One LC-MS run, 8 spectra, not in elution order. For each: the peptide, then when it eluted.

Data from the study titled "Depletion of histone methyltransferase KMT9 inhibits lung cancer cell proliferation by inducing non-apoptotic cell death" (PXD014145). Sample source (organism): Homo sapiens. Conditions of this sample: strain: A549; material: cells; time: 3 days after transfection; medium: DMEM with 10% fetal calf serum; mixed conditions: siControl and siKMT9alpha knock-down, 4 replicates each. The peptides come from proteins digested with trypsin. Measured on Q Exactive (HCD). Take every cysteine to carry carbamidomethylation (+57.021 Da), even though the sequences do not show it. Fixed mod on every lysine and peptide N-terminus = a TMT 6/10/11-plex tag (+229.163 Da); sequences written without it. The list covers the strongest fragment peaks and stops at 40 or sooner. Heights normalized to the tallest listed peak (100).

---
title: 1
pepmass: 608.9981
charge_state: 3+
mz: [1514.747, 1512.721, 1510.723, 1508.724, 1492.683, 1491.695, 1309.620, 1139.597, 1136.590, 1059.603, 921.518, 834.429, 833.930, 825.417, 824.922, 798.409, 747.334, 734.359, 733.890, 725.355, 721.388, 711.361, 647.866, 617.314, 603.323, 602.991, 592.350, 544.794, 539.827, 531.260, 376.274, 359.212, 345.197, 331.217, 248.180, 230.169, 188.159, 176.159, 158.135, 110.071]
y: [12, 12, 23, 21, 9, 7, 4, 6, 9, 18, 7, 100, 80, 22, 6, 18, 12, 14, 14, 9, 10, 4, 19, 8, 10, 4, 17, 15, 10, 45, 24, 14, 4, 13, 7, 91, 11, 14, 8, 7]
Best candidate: EGDSEKESEK
Confidence in the match: 99%
Fragment matches:
cleaved tag 230.169
a1+ 331.217
b1+ 359.212
y1+ 376.274
b3+ 531.260
y5++ 539.827
y3+ 592.350
prec-H2O+++ 602.991
prec-NH3+++ 603.323
b7++ 617.314
y7++ 647.866
y4+ 721.388
b9++ 725.355
y9++ 733.890
b5+ 747.334
Recorded at 17.3 min

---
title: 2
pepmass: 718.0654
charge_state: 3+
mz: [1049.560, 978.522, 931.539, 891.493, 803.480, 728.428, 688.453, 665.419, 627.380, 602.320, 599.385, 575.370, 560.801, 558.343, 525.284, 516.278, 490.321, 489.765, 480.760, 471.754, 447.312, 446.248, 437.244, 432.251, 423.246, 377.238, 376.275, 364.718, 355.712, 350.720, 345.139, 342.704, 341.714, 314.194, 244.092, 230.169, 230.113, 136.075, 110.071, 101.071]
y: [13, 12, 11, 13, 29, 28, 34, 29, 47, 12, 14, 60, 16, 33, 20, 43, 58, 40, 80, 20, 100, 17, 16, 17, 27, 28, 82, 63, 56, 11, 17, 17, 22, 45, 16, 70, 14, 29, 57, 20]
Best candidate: FLHTYSAATQDLQAK
Confidence in the match: 99%
Fragment matches:
Q immonium 101.071
H immonium 110.071
Y immonium 136.075
internal-TQ 230.113
cleaved tag 230.169
internal-QD 244.092
b3++ 314.194
internal-TQD 345.139
b4-H2O++ 355.712
b4++ 364.718
y1+ 376.275
b1+ 377.238
b5-H2O++ 437.244
b5++ 446.248
y2+ 447.312
b6-H2O++ 480.760
b6++ 489.765
b2+ 490.321
b7-H2O++ 516.278
b7++ 525.284
y3-NH3+ 558.343
b8++ 560.801
y3+ 575.370
a3+ 599.385
b9-H2O++ 602.320
b3+ 627.380
y4+ 688.453
b4+ 728.428
y5+ 803.480
b5+ 891.493
y6+ 931.539
b6+ 978.522
b7+ 1049.560
Recorded at 44.3 min

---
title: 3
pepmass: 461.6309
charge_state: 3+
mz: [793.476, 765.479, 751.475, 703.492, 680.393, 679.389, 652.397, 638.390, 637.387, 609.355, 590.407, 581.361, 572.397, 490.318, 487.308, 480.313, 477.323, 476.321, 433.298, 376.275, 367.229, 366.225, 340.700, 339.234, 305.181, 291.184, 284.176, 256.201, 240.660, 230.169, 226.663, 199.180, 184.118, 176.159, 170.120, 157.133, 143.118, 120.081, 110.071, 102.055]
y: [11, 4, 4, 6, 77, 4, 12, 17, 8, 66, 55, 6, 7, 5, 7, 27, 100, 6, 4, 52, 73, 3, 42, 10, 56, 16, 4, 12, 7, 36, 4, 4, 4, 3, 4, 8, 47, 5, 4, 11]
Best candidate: HLEAILTK
Confidence in the match: 99%
Fragment matches:
E immonium 102.055
H immonium 110.071
b1++ 184.118
cleaved tag 230.169
b2++ 240.660
b3++ 305.181
a1+ 339.234
b4++ 340.700
b1+ 367.229
y1+ 376.275
y2+ 477.323
b2+ 480.313
y3-H2O+ 572.397
a3+ 581.361
y3+ 590.407
b3+ 609.355
a4+ 652.397
b4+ 680.393
y4+ 703.492
a5+ 765.479
b5+ 793.476
Recorded at 39.8 min

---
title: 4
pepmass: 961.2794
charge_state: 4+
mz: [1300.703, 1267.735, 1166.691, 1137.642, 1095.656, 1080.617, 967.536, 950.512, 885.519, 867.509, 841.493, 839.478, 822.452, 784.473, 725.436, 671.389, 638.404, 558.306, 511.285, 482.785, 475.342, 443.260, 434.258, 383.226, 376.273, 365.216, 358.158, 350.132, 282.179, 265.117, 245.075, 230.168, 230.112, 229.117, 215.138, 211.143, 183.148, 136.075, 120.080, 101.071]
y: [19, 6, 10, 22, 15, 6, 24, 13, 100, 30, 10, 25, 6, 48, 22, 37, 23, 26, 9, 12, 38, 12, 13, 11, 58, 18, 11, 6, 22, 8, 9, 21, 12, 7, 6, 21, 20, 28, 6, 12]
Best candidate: NVDLLTPLATQLTYEGLIDEIYGIQNSYVK
Confidence in the match: 99%
Fragment matches:
Q immonium 101.071
Y immonium 136.075
internal-PL-CO 183.148
internal-PL 211.143
internal-LT 215.138
internal-DL 229.117
internal-TQ 230.112
cleaved tag 230.168
internal-DE 245.075
internal-TY 265.117
internal-PLA 282.179
internal-YEG 350.132
internal-IDE 358.158
y1+ 376.273
internal-TPLA 383.226
y2+ 475.342
internal-PLATQ 511.285
b3+ 558.306
y3+ 638.404
b4+ 671.389
y4+ 725.436
b5+ 784.473
y5-NH3+ 822.452
y5+ 839.478
b6-H2O+ 867.509
b6+ 885.519
y6-NH3+ 950.512
y6+ 967.536
y7+ 1080.617
b8+ 1095.656
y8+ 1137.642
b9+ 1166.691
b10+ 1267.735
y9+ 1300.703
Recorded at 72.5 min

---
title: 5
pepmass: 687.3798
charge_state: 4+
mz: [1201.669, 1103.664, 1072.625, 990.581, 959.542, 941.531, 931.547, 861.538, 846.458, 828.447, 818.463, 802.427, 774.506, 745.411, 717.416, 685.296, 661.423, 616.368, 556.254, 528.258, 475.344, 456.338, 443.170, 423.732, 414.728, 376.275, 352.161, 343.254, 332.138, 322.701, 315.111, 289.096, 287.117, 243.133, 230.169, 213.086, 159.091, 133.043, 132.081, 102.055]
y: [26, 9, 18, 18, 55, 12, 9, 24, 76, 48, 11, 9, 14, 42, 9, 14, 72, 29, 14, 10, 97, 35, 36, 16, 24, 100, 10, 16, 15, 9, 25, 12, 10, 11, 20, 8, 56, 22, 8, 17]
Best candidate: LLCETLLEPGCQLESLWVK
Confidence in the match: 99%
Fragment matches:
E immonium 102.055
C(cam) immonium 133.043
W immonium 159.091
cleaved tag 230.169
internal-LE 243.133
internal-CQ 289.096
internal-PGC 315.111
y3-NH3++ 322.701
b1+ 343.254
y1+ 376.275
internal-PGCQ 443.170
b2+ 456.338
y2+ 475.344
internal-PGCQL 556.254
b3+ 616.368
y3+ 661.423
internal-PGCQLE 685.296
a4+ 717.416
b4+ 745.411
y4+ 774.506
a5+ 818.463
b5-H2O+ 828.447
b5+ 846.458
y5+ 861.538
a6+ 931.547
b6-H2O+ 941.531
b6+ 959.542
y6+ 990.581
b7+ 1072.625
y7+ 1103.664
b8+ 1201.669
Recorded at 70.0 min

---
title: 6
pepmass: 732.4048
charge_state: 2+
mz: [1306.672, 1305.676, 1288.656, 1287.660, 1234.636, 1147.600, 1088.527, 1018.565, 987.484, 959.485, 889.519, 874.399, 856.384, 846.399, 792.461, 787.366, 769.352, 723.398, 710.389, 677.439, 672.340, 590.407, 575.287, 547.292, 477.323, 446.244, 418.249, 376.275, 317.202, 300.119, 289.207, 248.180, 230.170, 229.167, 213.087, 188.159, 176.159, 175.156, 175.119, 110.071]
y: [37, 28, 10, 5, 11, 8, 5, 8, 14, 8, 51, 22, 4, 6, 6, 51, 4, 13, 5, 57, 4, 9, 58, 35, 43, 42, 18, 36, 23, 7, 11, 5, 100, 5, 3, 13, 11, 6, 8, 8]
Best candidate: SEEPDSITK
Confidence in the match: 99%
Fragment matches:
internal-PD 213.087
cleaved tag 230.170
a1+ 289.207
internal-PDS 300.119
b1+ 317.202
y1+ 376.275
a2+ 418.249
b2+ 446.244
y2+ 477.323
a3+ 547.292
b3+ 575.287
y3+ 590.407
b4+ 672.340
y4+ 677.439
prec-H2O++ 723.398
b5-H2O+ 769.352
b5+ 787.366
y5+ 792.461
a6+ 846.399
b6-H2O+ 856.384
b6+ 874.399
y6+ 889.519
a7+ 959.485
b7+ 987.484
y7+ 1018.565
b8+ 1088.527
y8+ 1147.600
Recorded at 28.9 min

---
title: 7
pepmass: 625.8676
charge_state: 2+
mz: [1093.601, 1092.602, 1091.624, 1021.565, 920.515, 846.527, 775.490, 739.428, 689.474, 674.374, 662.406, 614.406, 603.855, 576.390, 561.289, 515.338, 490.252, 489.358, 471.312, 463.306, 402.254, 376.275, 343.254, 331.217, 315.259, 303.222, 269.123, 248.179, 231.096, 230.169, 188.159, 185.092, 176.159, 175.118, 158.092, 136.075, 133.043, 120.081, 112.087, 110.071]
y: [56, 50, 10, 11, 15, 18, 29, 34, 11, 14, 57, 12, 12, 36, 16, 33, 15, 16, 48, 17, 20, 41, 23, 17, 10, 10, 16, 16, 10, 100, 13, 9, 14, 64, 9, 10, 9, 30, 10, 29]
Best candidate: TALFLATER
Confidence in the match: 99%
Fragment matches:
R-NH3 immonium 112.087
F immonium 120.081
y1-NH3+ 158.092
y1+ 175.118
cleaved tag 230.169
a1+ 303.222
b1+ 331.217
b2+ 402.254
b3+ 515.338
b4+ 662.406
b5+ 775.490
b6+ 846.527
y8+ 920.515
Recorded at 47.0 min

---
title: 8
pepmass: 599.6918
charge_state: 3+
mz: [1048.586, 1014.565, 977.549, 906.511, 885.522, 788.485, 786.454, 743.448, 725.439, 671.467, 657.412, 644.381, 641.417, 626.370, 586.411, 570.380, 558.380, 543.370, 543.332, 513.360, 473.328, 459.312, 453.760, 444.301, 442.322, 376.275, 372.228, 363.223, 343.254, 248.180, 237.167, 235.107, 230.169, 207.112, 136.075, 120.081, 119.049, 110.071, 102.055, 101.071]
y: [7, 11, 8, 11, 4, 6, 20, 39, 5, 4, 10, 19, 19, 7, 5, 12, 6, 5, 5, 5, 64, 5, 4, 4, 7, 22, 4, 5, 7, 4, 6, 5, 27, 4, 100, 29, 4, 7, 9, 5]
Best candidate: AIETVYAAYLPK
Confidence in the match: 98%
Fragment matches:
E immonium 102.055
Y immonium 136.075
internal-YA-CO 207.112
cleaved tag 230.169
internal-YA 235.107
y2++ 237.167
y1+ 376.275
y2+ 473.328
b3+ 543.332
y3+ 586.411
b4-H2O+ 626.370
b4+ 644.381
b5-H2O+ 725.439
b5+ 743.448
b6+ 906.511
b7+ 977.549
b8+ 1048.586
Recorded at 59.4 min